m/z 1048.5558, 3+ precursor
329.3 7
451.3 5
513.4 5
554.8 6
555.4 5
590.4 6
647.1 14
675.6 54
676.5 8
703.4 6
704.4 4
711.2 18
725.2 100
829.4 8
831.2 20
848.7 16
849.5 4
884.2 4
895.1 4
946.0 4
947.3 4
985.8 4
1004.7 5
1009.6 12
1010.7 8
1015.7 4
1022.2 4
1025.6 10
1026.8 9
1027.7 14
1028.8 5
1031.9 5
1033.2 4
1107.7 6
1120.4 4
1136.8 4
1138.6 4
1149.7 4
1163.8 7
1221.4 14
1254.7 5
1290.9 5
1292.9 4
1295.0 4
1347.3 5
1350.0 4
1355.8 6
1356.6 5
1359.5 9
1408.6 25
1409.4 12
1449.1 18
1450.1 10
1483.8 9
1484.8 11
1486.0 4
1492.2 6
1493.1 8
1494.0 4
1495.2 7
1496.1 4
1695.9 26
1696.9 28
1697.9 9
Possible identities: {"(+304.21)-EK(+304.21)LEALGVPDGATFC(+57.02)EDFQVPGR": 0.99}
Modifications: a TMTpro tag on the N-terminus, a TMTpro tag on K2 and carbamidomethylation on C15; Precursor error: +6.4 ppm; Share of listed intensity explained: 61%; Backbone bonds with an ion: 12 of 22; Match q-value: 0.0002; Observed mass: 3142.646 Da
Labelled peaks:
329.3 7 y(3)
451.3 5 unknown
513.4 5 unknown
554.8 6 unknown
555.4 5 unknown
590.4 6 b(5)++
647.1 14 b(6)++
675.6 54 b(7)++
676.5 8 unknown
703.4 6 y(6)
704.4 4 unknown
711.2 18 unknown
725.2 100 b(8)++
829.4 8 unknown
831.2 20 b(10)++
848.7 16 y(15)++ or b(2)-H2O
849.5 4 unknown
884.2 4 unknown
895.1 4 b(12)++
946.0 4 b(13)++
947.3 4 unknown
985.8 4 unknown
1004.7 5 unknown
1009.6 12 y(19)-H2O++
1010.7 8 unknown
1015.7 4 unknown
1022.2 4 unknown
1025.6 10 unknown
1026.8 9 unknown
1027.7 14 unknown
1028.8 5 unknown
1031.9 5 unknown
1033.2 4 unknown
1107.7 6 y(9)
1120.4 4 unknown
1136.8 4 unknown
1138.6 4 unknown
1149.7 4 unknown
1163.8 7 b(16)++
1221.4 14 b(17)++
1254.7 5 y(10)
1290.9 5 unknown
1292.9 4 b(6)
1295.0 4 b(18)++
1347.3 5 unknown
1350.0 4 b(7)
1355.8 6 unknown
1356.6 5 unknown
1359.5 9 unknown
1408.6 25 b(20)++
1409.4 12 unknown
1449.1 18 b(8)
1450.1 10 b(8) 13C
1483.8 9 y(13)
1484.8 11 unknown
1486.0 4 unknown
1492.2 6 unknown
1493.1 8 unknown
1494.0 4 unknown
1495.2 7 unknown
1496.1 4 unknown
1695.9 26 y(15)
1696.9 28 y(15) 13C
1697.9 9 unknown

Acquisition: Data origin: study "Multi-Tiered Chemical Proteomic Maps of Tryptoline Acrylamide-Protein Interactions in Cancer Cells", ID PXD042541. Derived from Homo sapiens. Sample conditions: strain: Ramos; material: cells. Cleavage enzyme: trypsin. How were the ions fragmented? By CID. Fragment m/z values are accurate only to about 0.5.